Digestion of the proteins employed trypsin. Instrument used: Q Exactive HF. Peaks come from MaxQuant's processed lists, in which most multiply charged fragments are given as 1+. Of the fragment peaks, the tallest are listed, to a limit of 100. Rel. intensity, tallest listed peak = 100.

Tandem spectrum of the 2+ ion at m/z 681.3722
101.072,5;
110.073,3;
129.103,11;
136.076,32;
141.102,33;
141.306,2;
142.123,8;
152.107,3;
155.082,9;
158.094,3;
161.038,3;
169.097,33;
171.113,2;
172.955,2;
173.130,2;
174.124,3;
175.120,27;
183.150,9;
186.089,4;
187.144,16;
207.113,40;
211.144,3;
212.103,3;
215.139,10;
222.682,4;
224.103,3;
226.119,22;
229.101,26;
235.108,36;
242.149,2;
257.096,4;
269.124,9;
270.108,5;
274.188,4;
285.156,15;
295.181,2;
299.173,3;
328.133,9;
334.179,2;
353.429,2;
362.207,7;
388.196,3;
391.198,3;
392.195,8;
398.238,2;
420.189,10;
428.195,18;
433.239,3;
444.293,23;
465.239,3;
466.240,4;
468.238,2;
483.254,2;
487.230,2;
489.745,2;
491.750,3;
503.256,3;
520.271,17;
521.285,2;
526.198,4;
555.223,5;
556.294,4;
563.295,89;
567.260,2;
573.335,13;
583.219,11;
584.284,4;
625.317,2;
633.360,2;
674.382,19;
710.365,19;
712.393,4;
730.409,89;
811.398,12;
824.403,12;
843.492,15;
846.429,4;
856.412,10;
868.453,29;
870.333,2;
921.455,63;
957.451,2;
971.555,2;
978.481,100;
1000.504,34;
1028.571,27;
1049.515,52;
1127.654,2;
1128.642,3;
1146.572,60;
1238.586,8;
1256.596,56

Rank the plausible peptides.
AYVGQLPISANTK
Confidence: almost certain
Could also be: none found

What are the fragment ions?
362.207 is y3, 433.239 is y4, 520.271 is y5, 633.360 is y6, 730.409 is y7, 843.492 is y8, 971.555 is y9, 1028.571 is y10, 1127.654 is y11, 235.108 is b2, 334.179 is b3, 391.198 is b4, 129.103 is y1-H2O, 712.393 is y7-H2O, 207.113 is a2, 285.156 is int. VGQ, 299.173 is int. GQL, 398.238 is int. VGQL, 483.254 is int. PISAN, 101.072 is Imm-Q, 136.076 is Imm-Y

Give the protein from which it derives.
Alanine--tRNA ligase (ALA1, A0A2J8DPF8), residues 848 to 860.

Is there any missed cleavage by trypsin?
Count: 0.

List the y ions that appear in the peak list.
y3, y4, y5, y6, y7, y8, y9, y10 and y11.

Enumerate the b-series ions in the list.
b2, b3 and b4.